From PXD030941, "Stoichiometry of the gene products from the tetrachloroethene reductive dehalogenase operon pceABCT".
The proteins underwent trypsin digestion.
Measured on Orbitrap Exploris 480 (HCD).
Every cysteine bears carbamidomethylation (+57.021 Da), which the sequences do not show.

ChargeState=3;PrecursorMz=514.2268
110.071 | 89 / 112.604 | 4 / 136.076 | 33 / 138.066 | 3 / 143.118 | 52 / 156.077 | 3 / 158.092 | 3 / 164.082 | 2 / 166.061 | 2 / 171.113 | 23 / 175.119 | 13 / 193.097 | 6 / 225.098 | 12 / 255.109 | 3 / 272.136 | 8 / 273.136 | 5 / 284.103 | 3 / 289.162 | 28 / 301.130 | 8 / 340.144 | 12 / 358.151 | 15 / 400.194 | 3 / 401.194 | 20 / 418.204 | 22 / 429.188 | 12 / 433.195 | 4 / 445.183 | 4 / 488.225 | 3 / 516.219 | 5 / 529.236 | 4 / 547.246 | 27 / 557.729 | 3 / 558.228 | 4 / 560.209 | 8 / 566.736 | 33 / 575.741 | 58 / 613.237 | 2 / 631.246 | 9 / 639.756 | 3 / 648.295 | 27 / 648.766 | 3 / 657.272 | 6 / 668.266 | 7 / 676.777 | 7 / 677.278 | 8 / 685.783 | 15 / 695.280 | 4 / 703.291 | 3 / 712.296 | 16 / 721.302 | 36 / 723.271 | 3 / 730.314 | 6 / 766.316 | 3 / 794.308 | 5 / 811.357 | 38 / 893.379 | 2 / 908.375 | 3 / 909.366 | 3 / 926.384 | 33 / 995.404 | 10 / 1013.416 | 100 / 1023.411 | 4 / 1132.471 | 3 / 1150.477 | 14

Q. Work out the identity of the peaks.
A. 175.119 [y1+ +R], 289.162 [y2+ +N], 418.204 [y3+ +E], 547.246 [y4+ +E], 648.295 [y5+ +T], 811.357 [y6+ +Y], 926.384 [y7+ +D], 1013.416 [y8+ +S], 1150.477 [y9+ +H], 575.741 [y9++], 657.272 [y10++ +Y], 685.783 [y11++ +G], 721.302 [y12++ +A], 171.113 [b2+ +VA], 730.314 [b7+], 893.379 [b8+ +Y], 158.092 [y1-NH3+], 272.136 [y2-NH3+], 400.194 [y3-H2O+], 529.236 [y4-H2O+], 908.375 [y7-H2O+], 909.366 [y7-NH3+], 995.404 [y8-H2O+], 1132.471 [y9-H2O+], 566.736 [y9-H2O++], 648.766 [y10-NH3++], 676.777 [y11-H2O++], 143.118 [a2+], 225.098 [int HS], 273.136 [int YH-CO], 301.130 [int YH], 358.151 [int GYH], 429.188 [int AGYH], 445.183 [int GYHS], 110.071 [immonium H], 136.076 [immonium Y], 677.278 [y11-H2O++ M+1]

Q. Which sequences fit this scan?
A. VAGYHSDYTEENR
Match probability: 99%

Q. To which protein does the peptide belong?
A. Preprotein translocase subunit TatB (GQ588_13090, A0A857DMM5), residues 48 to 60.

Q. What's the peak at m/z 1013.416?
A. What appears at m/z 1013.416 is y8+, namely the last 8 residues (SDYTEENR), charge 1+.

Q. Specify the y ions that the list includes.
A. y1, y2, y3, y4, y5, y6, y7, y8, y9, y10, y11 and y12.